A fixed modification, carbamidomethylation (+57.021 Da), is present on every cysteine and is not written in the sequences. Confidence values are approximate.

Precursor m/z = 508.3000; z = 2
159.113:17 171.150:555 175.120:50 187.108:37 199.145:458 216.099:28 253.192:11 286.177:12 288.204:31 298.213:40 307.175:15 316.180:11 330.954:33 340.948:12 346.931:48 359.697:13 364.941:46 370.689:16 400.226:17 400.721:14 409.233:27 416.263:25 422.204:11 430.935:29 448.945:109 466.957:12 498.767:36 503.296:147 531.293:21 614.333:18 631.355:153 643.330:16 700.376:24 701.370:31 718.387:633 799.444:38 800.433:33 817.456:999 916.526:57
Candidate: VVVSQSQLR
Match confidence: 0.99
Modified residues: none | Theoretical neutral mass: 1014.5822 Da | Precursor mass error: +3.2 ppm | Intensity explained: 89% | Protein match: Cytosolic 5'-nucleotidase 1A (NT5C1A, Q9BXI3) | Precursor neutral mass: 1014.585 Da | Residues the ladder does not order: none
What each peak is: 159.113 [internal VS-CO] | 171.150 [a2] | 175.120 [y1] | 187.108 [internal VS] | 199.145 [b2] | 216.099 [internal SQ] | 286.177 [internal VVS] | 288.204 [y2] | 298.213 [b3] | 307.175 [y5-H2O++] | 316.180 [y5++] | 359.697 [y6++] | 400.226 [y7-H2O++] | 400.721 [y7-NH3++] | 409.233 [y7++] | 416.263 [y3] | 503.296 [y4] | 614.333 [y5-NH3] | 631.355 [y5] | 700.376 [y6-H2O] | 718.387 [y6] | 799.444 [y7-H2O] | 800.433 [y7-NH3] | 817.456 [y7] | 916.526 [y8]

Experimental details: The sample comes from Homo sapiens. Fragmentation | HCD.